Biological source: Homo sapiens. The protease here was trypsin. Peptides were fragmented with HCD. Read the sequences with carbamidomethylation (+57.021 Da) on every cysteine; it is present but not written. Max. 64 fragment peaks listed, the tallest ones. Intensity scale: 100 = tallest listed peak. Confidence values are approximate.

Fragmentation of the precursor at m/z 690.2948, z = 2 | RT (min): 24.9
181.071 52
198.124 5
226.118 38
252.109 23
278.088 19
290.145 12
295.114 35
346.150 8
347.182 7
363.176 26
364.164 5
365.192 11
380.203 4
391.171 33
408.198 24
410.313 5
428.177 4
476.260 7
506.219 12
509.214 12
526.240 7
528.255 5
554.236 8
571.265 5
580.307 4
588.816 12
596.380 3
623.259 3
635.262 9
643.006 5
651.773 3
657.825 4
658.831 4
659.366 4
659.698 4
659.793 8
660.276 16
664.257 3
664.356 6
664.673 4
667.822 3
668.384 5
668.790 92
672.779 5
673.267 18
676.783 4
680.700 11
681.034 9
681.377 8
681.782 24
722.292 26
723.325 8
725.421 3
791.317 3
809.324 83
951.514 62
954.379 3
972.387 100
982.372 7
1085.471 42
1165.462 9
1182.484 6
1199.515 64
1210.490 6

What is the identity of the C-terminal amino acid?
Arginine, written R.

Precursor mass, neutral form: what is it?
In daltons, 1378.575, from (m/z − 1.00728) × 2.

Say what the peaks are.
972.387 [y8], 809.324 [y7], 1199.515 [y10], 181.071 [b1], 1085.471 [y9], 295.114 [b2], 391.171 [b3-NH3], 722.292 [y6], 408.198 [b3], 681.782 [prec-NH3++], 278.088 [b2-NH3], 290.145 [y2], 506.219 [y4], 635.262 [y5], 554.236 [b4-NH3], 1182.484 [y10-NH3], 571.265 [b4], 364.164 [b6-H2O++], 380.203 [a3], 791.317 [y7-H2O], 954.379 [y8-H2O]

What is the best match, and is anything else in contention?
(+43.01)-HNLYSSESEDR
P(correct): 0.99
Also possible: -

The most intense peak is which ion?
You are looking at y8 at m/z 972.387, which corresponds to the last 8 residues (YSSESEDR), charge 1+.

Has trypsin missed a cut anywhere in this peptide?
Missed sites: 0.

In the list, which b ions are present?
b1, b2, b3 and b4.

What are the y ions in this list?
y2, y4, y5, y6, y7, y8, y9 and y10.